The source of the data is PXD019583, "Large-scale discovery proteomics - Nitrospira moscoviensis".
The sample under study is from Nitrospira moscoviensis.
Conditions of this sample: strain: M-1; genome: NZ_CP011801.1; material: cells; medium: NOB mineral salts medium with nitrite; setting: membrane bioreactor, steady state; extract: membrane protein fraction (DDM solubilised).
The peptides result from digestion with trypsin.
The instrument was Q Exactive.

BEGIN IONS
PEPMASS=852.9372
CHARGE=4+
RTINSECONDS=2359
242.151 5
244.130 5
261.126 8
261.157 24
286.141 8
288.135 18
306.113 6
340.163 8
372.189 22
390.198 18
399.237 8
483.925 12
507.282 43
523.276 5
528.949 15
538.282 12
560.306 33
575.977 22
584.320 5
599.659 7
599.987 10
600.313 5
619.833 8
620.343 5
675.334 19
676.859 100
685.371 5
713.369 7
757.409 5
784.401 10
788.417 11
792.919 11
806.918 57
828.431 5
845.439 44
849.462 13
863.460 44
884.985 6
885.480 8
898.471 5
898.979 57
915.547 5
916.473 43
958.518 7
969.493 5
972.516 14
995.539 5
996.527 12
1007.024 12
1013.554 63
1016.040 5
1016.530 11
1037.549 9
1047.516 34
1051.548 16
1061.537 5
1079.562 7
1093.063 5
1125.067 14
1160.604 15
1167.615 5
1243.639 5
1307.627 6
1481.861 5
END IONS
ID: RIEVRFPDPGANPYLAFSAM[Oxidation]LMAGLDGIENK
Match probability: 0.99
Modified residues: oxidation on M20
Calculated monoisotopic mass: 3407.7006 Da
Error: +5.6 ppm
Intensity explained: 81%
Bonds covered: 21 of 30
Source protein: Glutamine synthetase (glnA, A0A0K2G9R8)
Position in protein: 355-385
Taxon: Nitrospira moscoviensis
Order not shown by the fragments: R1-E3, V4-D8, P9-G10, S18-A19, N30-K31
Fragment annotation: 676.859: b(12)^2, 1013.554: b(8), 898.979: b(16)^2, 806.918: b(14)^2, 845.439: y(8), 863.460: b(15)^2, 507.282: b(8)^2, 916.473: y(9), 1047.516: y(10), 560.306: y(5), 261.157: y(2), 372.189: y(3)-H2O, 575.977: b(15)^3, 675.334: y(6), 390.198: y(3), 1051.548: b(19)^2, 1160.604: y(11), 1125.067: b(20)^2, 972.516: b(17)^2, 996.527: b(8)-NH3, 483.925: b(13)^3, 538.282: b(14)^3, 1007.024: b(18)-H2O^2, 788.417: y(7), 340.163: internal-PGAN, 261.126: internal-PY, 619.833: b(11)^2, 399.237: b(3), 286.141: internal-GLD, 599.659: b(16)^3, 306.113: internal-SAM[Oxidation], 1307.627: y(12), 1243.639: y(12)-CH4SO, 242.151: internal-AGL, 584.320: b(10)^2, 898.471: y(9)-H2O, 995.539: b(8)-H2O, 244.130: y(2)-NH3, 969.493: b(27)^3